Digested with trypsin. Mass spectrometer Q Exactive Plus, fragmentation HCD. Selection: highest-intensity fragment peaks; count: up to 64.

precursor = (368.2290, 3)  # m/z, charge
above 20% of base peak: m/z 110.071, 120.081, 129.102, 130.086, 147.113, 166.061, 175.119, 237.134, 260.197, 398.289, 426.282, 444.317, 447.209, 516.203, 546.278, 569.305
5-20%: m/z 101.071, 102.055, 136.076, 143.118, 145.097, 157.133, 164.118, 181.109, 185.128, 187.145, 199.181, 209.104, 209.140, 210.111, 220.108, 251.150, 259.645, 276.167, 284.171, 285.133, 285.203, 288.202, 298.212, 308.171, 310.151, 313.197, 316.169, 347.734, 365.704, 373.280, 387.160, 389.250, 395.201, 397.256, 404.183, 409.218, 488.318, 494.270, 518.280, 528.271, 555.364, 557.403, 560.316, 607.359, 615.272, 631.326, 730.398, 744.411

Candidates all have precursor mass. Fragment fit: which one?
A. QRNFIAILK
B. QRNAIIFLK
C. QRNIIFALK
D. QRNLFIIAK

QRNFIAILK, listed as A.

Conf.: 0.99
Peak annotations:
- 147.113: y1
- 260.197: y2
- 373.280: y3
- 187.145: y3++
- 444.317: y4
- 557.403: y5
- 546.278: b4
- 730.398: b6
- 365.704: b6++
- 129.102: y1-H2O
- 130.086: y1-NH3
- 528.271: b4-H2O
- 101.071: a1
- 518.280: a4
- 298.212: internal IAI
- 120.081: F immonium